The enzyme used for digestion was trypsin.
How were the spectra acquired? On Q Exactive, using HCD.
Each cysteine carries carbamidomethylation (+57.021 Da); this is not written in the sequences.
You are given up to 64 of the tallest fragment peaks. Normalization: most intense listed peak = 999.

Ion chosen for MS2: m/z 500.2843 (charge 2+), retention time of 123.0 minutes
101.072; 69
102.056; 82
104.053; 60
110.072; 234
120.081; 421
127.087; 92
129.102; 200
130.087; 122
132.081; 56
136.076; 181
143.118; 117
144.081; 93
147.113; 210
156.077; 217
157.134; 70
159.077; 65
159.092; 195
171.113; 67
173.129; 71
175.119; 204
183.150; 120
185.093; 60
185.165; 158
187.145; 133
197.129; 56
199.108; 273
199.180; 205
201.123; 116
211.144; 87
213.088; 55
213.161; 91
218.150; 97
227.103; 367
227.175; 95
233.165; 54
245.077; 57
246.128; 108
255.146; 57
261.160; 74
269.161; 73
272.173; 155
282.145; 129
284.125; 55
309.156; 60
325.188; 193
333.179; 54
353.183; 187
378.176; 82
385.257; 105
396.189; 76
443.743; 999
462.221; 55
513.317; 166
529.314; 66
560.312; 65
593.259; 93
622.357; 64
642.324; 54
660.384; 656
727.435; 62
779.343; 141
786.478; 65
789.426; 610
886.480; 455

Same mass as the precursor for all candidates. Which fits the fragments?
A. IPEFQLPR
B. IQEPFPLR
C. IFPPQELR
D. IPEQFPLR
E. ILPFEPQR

Final answer: A, IPEFQLPR.

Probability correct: 99%
Peaks accounted for: 101.072 [immonium Q], 102.056 [immonium E], 120.081 [immonium F], 175.119 [y1], 183.150 [a2], 199.108 [internal PE-CO], 211.144 [b2], 227.103 [internal PE], 255.146 [y2-NH3], 272.173 [y2], 385.257 [y3], 443.743 [y7²⁺], 513.317 [y4], 660.384 [y5], 789.426 [y6], 886.480 [y7]